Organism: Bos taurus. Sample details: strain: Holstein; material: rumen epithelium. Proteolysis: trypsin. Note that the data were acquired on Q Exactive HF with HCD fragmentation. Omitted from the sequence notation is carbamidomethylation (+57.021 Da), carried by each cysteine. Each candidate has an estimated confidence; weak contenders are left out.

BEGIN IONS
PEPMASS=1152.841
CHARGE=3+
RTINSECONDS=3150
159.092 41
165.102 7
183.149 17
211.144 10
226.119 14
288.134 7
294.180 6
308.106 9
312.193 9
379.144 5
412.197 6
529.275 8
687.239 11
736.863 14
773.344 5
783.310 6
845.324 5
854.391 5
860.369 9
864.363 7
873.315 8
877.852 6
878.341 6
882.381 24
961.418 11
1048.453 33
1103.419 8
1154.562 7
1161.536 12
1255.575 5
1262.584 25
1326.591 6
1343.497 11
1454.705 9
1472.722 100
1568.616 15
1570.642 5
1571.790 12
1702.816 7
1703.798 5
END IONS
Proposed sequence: FCASGPYVGEDCPQWMVPITISTSEDSSHAK
Estimated confidence: 0.99
Not ruled out: none in contention
Cleavages seen: 16 of 30
Fragment matches: 159.092: imm. W, 183.149: int(PI-CO), 211.144: int(PI), 226.119: int(PQ), 294.180: int(PIT-H2O), 308.106: b2, 312.193: int(PIT), 379.144: b3, 412.197: int(PQW), 529.275: y5, 736.863: y14++, 773.344: y7, 783.310: b7, 854.391: a8, 860.369: y8, 864.363: b8-H2O, 882.381: b8, 961.418: y9, 1048.453: y10, 1161.536: y11, 1262.584: y12, 1343.497: b12, 1454.705: y14-H2O, 1472.722: y14, 1568.616: b14, 1571.790: y15, 1702.816: y16